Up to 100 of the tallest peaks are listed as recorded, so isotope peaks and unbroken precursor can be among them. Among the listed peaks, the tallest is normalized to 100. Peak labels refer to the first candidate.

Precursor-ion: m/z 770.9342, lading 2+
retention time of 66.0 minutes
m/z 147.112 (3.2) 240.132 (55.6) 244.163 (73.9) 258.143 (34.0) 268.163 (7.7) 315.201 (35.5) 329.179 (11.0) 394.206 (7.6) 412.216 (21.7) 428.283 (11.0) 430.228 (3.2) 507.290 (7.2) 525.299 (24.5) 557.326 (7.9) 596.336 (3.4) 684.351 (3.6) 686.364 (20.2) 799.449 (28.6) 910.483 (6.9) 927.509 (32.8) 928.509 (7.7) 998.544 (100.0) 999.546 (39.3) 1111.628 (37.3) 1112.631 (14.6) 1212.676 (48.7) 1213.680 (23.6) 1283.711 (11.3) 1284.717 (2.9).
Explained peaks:
- 147.11: y1
- 244.16: y2
- 315.20: y3
- 428.28: y4
- 557.33: y5
- 686.36: y6
- 799.45: y7
- 927.51: y8
- 998.54: y9
- 1111.63: y10
- 1212.68: y11
- 1283.71: y12
- 258.14: b3
- 329.18: b4
- 430.23: b5
- 910.48: y8-NH3
- 240.13: b3-H2O
- 412.22: b5-H2O
- 525.30: b6-H2O
- 596.34: b7-H2O
- 928.51: y8 isotope
- 999.55: y9 isotope
- 1112.63: y10 isotope
- 1213.68: y11 isotope
- 1284.72: y12 isotope
Proposed peptide: GSLATLAQLEELAPK
Confidence: secure, 98%
Alternative assignments: none
Modifications: none; Elemental formula: C68H117N17O23; Theoretical neutral mass: 1539.8508 Da; Precursor mass error: +2.0 ppm; Matched intensity: 96%; Backbone bonds with an ion: 12 of 14; Measured neutral mass: 1539.854 Da; Residues the ladder does not order: G1-L3

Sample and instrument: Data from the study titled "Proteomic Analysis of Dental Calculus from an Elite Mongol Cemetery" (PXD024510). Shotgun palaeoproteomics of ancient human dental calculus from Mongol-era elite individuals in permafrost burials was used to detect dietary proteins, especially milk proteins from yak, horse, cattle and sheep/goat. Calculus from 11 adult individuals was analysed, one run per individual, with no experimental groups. Sample details: organism: Homo sapiens; material: dental calculus (archaeological); extract: SP3 protein extraction, trypsin digest. The digestion used trypsin.